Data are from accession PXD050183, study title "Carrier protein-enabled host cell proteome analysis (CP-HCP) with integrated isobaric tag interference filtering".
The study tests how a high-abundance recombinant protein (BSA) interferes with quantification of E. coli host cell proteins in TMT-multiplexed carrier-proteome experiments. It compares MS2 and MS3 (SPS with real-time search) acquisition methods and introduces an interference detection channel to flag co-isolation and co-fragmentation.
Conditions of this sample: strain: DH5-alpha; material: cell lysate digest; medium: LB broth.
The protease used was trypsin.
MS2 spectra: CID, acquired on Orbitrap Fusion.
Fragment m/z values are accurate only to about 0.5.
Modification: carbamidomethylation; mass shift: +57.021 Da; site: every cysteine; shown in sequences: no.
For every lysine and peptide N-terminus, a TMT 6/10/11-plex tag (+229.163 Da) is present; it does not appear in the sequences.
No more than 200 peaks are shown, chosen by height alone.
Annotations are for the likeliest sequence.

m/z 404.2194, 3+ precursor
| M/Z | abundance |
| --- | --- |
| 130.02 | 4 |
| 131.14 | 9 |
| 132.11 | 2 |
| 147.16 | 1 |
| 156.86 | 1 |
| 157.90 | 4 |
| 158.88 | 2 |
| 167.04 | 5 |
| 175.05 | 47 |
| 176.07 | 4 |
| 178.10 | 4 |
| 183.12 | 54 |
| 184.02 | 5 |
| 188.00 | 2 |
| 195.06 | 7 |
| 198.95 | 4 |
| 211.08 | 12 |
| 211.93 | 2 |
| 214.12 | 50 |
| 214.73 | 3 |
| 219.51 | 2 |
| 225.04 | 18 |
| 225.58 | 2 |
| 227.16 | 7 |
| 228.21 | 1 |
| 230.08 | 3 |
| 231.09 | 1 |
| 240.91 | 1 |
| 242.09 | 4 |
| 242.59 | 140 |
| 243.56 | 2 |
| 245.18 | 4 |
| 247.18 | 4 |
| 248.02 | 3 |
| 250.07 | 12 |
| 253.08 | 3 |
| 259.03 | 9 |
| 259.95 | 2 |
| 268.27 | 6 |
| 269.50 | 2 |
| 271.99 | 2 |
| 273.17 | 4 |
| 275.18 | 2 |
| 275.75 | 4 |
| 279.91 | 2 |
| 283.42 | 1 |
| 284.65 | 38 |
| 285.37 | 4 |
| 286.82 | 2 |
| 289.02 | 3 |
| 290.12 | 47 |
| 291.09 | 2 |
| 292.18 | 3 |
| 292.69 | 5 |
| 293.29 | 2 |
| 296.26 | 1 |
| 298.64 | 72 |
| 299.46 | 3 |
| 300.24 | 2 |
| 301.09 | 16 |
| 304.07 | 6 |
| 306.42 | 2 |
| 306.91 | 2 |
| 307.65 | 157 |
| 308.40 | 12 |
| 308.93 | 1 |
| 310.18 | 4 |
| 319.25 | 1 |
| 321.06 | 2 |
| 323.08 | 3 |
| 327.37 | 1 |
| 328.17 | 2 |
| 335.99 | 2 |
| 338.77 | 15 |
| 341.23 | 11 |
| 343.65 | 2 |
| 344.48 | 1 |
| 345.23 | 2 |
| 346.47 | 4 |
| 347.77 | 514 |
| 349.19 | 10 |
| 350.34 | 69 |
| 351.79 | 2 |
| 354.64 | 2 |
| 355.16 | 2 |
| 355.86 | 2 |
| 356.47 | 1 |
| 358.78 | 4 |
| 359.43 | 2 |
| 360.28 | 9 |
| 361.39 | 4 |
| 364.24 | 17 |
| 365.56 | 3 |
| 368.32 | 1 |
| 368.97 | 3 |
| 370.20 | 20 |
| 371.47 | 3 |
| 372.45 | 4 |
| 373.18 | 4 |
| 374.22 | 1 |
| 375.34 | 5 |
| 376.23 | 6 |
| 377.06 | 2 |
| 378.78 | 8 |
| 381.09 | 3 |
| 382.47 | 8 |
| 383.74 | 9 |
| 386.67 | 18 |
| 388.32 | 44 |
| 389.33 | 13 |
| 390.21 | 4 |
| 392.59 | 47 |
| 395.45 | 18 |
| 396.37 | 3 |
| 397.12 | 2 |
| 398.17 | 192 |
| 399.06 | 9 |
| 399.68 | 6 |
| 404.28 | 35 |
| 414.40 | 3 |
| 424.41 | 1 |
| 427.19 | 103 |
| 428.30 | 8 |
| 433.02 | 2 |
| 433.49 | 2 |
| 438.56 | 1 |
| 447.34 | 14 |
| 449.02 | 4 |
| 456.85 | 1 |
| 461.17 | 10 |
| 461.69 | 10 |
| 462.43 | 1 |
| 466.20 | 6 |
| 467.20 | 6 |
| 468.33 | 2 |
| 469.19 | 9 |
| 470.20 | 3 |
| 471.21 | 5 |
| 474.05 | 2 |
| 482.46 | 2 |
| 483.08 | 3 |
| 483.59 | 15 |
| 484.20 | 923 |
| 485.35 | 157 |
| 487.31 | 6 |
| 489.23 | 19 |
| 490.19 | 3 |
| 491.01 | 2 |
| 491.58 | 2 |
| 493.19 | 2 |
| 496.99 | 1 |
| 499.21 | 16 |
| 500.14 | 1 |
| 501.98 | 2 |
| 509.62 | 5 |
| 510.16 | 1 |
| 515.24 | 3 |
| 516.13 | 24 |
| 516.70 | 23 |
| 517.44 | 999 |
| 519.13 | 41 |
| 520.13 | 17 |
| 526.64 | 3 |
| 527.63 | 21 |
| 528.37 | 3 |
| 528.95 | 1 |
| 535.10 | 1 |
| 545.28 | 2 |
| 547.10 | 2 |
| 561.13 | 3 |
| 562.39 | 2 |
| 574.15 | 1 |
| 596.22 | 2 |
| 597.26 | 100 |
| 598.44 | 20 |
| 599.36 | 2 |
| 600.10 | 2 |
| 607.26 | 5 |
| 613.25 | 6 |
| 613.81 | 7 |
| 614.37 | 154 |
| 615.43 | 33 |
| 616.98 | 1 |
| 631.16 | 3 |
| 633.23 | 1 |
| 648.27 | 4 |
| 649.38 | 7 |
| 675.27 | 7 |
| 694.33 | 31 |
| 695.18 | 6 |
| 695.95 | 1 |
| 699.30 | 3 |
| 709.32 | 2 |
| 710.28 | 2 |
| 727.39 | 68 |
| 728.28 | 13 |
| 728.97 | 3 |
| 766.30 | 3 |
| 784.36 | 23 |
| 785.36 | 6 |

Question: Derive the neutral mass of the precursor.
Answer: 1209.636 Da, found by subtracting 1.00728 from the m/z and multiplying the difference by 3.

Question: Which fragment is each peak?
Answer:
- y1, 175.05
- y3++, 214.12
- y4++, 242.59
- y2, 290.12
- b4++, 307.65
- y6++, 347.77
- b2-H2O, 370.20
- b2, 388.32
- b2 13C, 389.33
- precursor-H2O+++, 398.17
- y3, 427.19
- y3 13C, 428.30
- y4, 484.20
- y4 13C, 485.35
- b3, 517.44
- y5, 597.26
- y5 13C, 598.44
- b4, 614.37
- b4 13C, 615.43
- y6, 694.33
- y6 13C, 695.18
- b5, 727.39
- b5 13C, 728.28
- b6, 784.36
- b6 13C, 785.36

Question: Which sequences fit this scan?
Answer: ASEPIGHDR
Estimated probability: 99%

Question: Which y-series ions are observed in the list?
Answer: y1, y2, y3, y4, y5 and y6.

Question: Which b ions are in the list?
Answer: b2, b3, b4, b5 and b6.

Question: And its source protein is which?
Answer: Aconitate hydratase A (acnA, P25516), residues 569 to 577.

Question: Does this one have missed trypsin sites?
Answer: None.